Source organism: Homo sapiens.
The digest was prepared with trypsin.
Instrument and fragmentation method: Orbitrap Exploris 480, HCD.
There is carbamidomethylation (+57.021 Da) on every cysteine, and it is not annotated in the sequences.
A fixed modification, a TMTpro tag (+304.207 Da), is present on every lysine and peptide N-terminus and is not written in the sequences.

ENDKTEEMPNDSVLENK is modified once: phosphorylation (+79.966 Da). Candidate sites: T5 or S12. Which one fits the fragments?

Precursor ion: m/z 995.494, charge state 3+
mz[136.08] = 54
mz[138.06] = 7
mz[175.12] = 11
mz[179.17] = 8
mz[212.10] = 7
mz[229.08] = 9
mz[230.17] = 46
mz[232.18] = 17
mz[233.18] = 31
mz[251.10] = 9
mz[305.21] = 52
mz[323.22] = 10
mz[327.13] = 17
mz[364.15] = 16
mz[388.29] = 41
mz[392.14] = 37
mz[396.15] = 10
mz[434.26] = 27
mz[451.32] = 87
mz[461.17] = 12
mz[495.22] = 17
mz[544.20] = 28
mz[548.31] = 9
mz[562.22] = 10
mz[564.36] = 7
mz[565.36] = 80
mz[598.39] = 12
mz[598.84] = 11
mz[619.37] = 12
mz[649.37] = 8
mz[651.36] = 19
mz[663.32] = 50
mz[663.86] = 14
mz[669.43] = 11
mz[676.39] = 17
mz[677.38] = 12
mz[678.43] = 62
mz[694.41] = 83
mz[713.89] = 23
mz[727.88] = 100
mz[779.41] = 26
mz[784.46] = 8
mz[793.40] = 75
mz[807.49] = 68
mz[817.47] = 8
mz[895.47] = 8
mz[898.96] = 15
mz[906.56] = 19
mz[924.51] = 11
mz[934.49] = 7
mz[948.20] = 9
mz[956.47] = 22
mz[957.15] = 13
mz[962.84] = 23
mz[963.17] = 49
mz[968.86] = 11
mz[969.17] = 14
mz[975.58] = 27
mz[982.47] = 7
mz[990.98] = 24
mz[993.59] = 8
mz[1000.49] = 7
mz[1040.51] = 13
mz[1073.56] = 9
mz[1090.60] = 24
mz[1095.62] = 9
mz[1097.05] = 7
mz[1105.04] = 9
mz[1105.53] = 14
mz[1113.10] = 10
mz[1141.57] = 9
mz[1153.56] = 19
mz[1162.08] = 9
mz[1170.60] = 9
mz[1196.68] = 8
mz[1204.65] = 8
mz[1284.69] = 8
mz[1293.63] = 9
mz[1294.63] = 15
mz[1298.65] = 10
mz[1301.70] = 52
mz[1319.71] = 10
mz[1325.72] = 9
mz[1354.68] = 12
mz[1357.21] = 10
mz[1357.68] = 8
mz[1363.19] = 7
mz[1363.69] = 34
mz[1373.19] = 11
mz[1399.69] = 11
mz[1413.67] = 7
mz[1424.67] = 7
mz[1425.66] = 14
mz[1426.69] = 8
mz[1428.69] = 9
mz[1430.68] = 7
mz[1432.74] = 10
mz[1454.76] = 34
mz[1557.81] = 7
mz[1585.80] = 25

Site = S12; peptide = ENDKTEEMPNDS(ph)VLENK. ion(s): b7²⁺ at 727.88, b8²⁺ at 793.40 and b7 at 1454.76 | fits: S12 | does not fit: T5.

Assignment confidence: confident, 99%
Interpreted peaks:
451.32  y1
565.36  y2
694.41  y3
807.49  y4
906.56  y5
1073.56  y6
1399.69  y9
434.26  b1
1095.62  b4
1196.68  b5
598.84  b5²⁺
1325.72  b6
1454.76  b7
727.88  b7²⁺
1585.80  b8
793.40  b8²⁺
898.96  b10²⁺
956.47  b11²⁺
676.39  y3-H2O
677.38  y3-NH3
975.58  y6-H3PO4
1090.60  y7-H3PO4
1204.65  y8-H3PO4
1301.70  y9-H3PO4
651.36  y9-H3PO4²⁺
1432.74  y10-H3PO4
990.98  b12-H3PO4²⁺
1040.51  b13-H3PO4²⁺
1097.05  b14-H3PO4²⁺
1557.81  a8
962.84  precursor-H3PO4³⁺
212.10  PN internal
327.13  PND internal
305.21  whole tag
963.17  precursor-H3PO4³⁺ 13C